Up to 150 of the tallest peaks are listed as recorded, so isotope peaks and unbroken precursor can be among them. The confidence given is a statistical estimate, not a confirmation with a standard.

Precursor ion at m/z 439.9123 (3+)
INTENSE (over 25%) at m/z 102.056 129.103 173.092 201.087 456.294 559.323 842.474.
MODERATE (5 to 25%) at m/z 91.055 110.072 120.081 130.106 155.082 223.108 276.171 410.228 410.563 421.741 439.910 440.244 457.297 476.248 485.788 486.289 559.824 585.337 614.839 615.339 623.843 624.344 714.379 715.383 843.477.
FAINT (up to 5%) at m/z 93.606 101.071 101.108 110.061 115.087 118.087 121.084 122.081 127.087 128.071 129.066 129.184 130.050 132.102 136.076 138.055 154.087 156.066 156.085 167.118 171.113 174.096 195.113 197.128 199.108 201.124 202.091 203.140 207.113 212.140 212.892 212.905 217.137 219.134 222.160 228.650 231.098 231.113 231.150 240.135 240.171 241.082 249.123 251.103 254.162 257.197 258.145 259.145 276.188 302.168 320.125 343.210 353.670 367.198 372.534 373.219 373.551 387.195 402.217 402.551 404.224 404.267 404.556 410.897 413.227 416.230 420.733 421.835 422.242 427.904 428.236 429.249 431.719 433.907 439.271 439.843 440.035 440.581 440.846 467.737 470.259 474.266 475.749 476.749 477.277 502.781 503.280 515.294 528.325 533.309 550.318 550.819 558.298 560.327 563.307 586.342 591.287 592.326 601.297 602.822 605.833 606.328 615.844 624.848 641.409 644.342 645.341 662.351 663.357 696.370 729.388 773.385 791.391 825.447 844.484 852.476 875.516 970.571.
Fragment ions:
- 132.102: y1
- 203.140: y2
- 456.294: y4
- 228.650: y4++
- 585.337: y5
- 714.379: y6
- 842.474: y7
- 421.741: y7++
- 970.571: y8
- 485.788: y8++
- 559.323: y9++
- 373.219: y9+++
- 623.843: y10++
- 416.230: y10+++
- 201.087: b2
- 476.248: b4
- 367.198: b6++
- 431.719: b7++
- 558.298: b9++
- 696.370: y6-H2O
- 825.447: y7-NH3
- 413.227: y7-NH3++
- 477.277: y8-NH3++
- 550.318: y9-H2O++
- 614.839: y10-H2O++
- 173.092: a2
- 433.907: parent-H2O+++
- 439.910: parent+++
- 240.135: KE-H2O internal
- 254.162: PR internal
- 257.197: KK internal
- 258.145: KE internal
- 276.171: FK internal
- 404.267: FKK internal
- 533.309: EFKK internal
- 101.108: Imm-K
- 102.056: Imm-E
- 120.081: Imm-F
- 121.084: Imm-F iso1
- 174.096: a2 iso1
- 202.091: b2 iso1
- 373.551: y9+++ iso1
- 422.242: y7++ iso1
- 440.244: parent+++ iso1
- 440.581: parent+++ iso2
- 457.297: y4 iso1
- 486.289: y8++ iso1
- 550.819: y9-H2O++ iso1
- 559.824: y9++ iso1
- 560.327: y9++ iso2
- 586.342: y5 iso1
- 615.339: y10-H2O++ iso1
- 615.844: y10-H2O++ iso2
- 624.344: y10++ iso1
- 624.848: y10++ iso2
- 715.383: y6 iso1
- 843.477: y7 iso1
- 844.484: y7 iso2
ID: AEFKKEEPRAL
P(correct): 99%
Chemical formula: C59H96N16O18 | Monoisotopic mass: 1316.7089 Da | Share of listed intensity explained: 62% | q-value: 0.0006 | Species: Homo sapiens | Neutral mass: 1316.715 Da | Order not fixed by the main ion series: P8-R9

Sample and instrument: Sampled organism(s): Homo sapiens. Sample conditions: strain: HAP1; material: cultured cells; extract: HLA class I immunopeptides (W6/32 immunoprecipitation). The experiment did not involve protease digestion of the sample. Spectra from Q Exactive HF, fragmentation method HCD.